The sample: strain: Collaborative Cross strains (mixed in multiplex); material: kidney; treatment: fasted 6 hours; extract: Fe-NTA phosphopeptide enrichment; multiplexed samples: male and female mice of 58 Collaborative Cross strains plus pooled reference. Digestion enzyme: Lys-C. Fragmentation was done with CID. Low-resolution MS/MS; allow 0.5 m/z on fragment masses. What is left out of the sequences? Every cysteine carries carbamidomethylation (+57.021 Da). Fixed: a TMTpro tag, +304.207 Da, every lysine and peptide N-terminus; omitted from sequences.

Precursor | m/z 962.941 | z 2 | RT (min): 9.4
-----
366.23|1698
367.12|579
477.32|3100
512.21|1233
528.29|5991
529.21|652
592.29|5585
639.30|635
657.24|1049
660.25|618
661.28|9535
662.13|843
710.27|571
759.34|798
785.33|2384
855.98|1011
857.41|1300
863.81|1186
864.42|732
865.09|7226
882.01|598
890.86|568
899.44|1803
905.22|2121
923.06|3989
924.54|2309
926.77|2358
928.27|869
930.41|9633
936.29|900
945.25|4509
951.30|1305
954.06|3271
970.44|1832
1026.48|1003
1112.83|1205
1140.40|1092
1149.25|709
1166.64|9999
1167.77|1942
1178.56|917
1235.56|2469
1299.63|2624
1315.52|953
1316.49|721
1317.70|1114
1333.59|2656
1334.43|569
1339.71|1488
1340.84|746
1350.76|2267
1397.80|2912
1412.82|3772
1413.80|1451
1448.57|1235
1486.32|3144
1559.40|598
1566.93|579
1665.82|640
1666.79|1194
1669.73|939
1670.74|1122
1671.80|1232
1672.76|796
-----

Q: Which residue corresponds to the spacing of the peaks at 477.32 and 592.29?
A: The two peaks differ by 114.97; this matches aspartate (D), residue mass 115.03.

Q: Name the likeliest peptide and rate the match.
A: GDDS(+79.97)PVANGAEPAGQR, firm

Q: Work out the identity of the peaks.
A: 528.29 = y5 | 657.24 = y6 +E | 785.33 = y8 +GA | 899.44 = y9 +N | 970.44 = y10 +A | 1166.64 = y12 +PV | 1333.59 = y13 +S(+79.97) | 1448.57 = y14 +D | 477.32 = b2 +GD | 592.29 = b3 +D | 759.34 = b4 +S(+79.97) | 1026.48 = b7 +PVA | 1140.40 = b8 +N | 639.30 = y6-H2O | 710.27 = y7-H2O | 1235.56 = y13-H3PO4 | 1315.52 = y13-H2O | 1350.76 = y14-H3PO4 | 661.28 = b4-H3PO4 | 857.41 = b6-H3PO4 | 1299.63 = b11-H3PO4 | 954.06 = parent-H2O^2 | 529.21 = y5+i | 662.13 = b4-H3PO4+i | 1167.77 = y12+i | 1334.43 = y13+i

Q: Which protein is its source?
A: Epsin-3 (Epn3, Q91W69), residues 254 to 269.

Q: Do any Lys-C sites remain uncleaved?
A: Missed sites: 0.

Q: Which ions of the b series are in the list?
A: b2, b3, b4, b7 and b8.

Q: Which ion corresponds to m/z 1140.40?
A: m/z 1140.40 is labelled b8, which refers to the first 8 residues (GDDSPVAN), charge 1+.